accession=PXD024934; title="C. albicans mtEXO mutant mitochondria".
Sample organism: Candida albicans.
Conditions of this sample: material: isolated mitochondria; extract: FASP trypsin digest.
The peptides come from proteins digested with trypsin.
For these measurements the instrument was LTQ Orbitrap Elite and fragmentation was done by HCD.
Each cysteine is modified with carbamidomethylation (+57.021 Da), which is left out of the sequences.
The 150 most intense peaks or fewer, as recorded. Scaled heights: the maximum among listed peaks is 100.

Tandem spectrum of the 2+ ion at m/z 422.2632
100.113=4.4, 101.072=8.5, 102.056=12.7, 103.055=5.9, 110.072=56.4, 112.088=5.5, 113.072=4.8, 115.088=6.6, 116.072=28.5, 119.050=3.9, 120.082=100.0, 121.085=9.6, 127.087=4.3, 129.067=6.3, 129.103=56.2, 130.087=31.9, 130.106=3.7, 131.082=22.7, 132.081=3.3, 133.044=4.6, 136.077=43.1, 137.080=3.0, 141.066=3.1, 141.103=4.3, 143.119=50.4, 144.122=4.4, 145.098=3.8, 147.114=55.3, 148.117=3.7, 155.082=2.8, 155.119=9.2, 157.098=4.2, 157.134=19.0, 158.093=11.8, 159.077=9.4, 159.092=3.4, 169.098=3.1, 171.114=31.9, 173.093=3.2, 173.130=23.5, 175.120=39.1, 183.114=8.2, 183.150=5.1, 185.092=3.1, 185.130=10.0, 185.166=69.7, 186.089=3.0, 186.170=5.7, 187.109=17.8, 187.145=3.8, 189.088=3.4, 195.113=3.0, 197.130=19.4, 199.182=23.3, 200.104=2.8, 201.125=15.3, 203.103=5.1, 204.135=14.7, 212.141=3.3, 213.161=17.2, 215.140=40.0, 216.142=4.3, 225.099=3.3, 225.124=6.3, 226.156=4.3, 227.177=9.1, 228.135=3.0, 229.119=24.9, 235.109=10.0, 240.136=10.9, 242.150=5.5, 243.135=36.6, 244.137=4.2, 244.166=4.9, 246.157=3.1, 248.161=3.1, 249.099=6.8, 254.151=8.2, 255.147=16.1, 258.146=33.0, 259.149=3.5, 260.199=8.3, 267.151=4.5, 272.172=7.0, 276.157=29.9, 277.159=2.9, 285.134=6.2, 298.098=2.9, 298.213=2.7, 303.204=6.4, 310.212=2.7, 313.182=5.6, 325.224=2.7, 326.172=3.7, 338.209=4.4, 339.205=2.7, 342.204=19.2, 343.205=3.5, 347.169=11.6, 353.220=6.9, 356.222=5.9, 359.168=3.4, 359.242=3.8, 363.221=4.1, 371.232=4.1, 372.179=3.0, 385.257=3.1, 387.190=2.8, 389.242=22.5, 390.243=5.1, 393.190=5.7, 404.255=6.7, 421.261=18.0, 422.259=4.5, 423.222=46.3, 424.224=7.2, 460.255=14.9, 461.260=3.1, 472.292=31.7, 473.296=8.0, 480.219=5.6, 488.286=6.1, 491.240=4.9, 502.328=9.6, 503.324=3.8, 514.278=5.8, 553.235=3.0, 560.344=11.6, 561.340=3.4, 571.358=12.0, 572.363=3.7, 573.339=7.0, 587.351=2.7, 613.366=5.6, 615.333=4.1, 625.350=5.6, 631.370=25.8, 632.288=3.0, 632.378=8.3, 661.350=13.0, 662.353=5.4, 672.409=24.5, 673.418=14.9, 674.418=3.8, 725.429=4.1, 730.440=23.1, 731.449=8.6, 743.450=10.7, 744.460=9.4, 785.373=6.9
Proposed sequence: IVEIIEK (99%)
Modified residues: none
Formula: C39H70N8O12
Calculated monoisotopic mass: 842.5113 Da
Mass error: +0.6 ppm
Intensity explained: 26%
Protein: Arf family guanine nucleotide exchange factor (GEA2, A0A1D8PJ74)
Position in protein: 1010-1016
Taxon: Candida albicans
Order not shown by the fragments: none
Fragment matches: 102.056 (immonium E); 129.103 (y1-H2O); 130.087 (y1-NH3); 130.106 (y1-H2O isotope); 147.114 (y1); 148.117 (y1 isotope); 185.166 (a2); 186.170 (a2 isotope); 213.161 (b2); 258.146 (y2-H2O); 259.149 (y2-H2O isotope); 276.157 (y2); 277.159 (y2 isotope); 338.209 (internal EII-H2O); 342.204 (b3); 343.205 (b3 isotope); 356.222 (internal EII); 371.232 (y3-H2O); 389.242 (y3); 390.243 (y3 isotope); 502.328 (y4); 613.366 (y5-H2O); 631.370 (y5); 632.378 (y5 isotope); 730.440 (y6); 731.449 (y6 isotope)